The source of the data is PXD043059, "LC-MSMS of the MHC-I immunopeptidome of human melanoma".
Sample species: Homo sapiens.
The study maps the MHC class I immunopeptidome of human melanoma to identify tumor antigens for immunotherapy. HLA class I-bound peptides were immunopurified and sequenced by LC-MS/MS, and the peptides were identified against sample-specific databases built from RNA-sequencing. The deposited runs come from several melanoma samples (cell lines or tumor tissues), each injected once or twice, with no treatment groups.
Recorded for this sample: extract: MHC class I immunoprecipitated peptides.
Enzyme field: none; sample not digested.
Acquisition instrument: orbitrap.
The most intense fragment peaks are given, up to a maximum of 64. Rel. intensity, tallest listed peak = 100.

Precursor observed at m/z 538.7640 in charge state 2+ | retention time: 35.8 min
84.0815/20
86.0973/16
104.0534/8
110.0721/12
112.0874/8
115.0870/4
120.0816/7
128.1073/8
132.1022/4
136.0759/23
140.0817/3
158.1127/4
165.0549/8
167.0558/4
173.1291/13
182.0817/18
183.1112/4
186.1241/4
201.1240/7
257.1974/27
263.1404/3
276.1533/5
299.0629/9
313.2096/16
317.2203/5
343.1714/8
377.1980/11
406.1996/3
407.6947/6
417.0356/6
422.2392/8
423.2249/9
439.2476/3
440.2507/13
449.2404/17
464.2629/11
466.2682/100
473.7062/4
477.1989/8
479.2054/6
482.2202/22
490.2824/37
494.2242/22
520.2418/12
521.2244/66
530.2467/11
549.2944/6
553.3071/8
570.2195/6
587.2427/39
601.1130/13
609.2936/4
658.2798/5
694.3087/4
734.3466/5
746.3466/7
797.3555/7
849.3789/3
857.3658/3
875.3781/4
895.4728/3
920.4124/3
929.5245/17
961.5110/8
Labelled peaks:
- 587.2427: b5+
- 490.2824: y4+
- 86.0973: imm(L/I)
- 530.2467: p-NH3++
- 343.1714: b3+
- 104.0534: imm(M)
- 112.0874: imm(R-NH3)
- 797.3555: b7-NH3+
- 407.6947: b7++
- 570.2195: b5-NH3+
- 734.3466: y6+
- 658.2798: b6+
- 132.1022: y1+
- 849.3789: y7+
- 263.1404: y2+
- 920.4124: y8+
Sequences that fit:
1) RADEDARMI (99%)
Modified residues: none | Precursor mass error: +5.0 ppm | Intensity explained: 22% | Bonds covered: 7 of 8 | Source protein: Nuclear pore complex protein Nup205 (NUP205, Q92621) | Precursor neutral mass: 1075.513 Da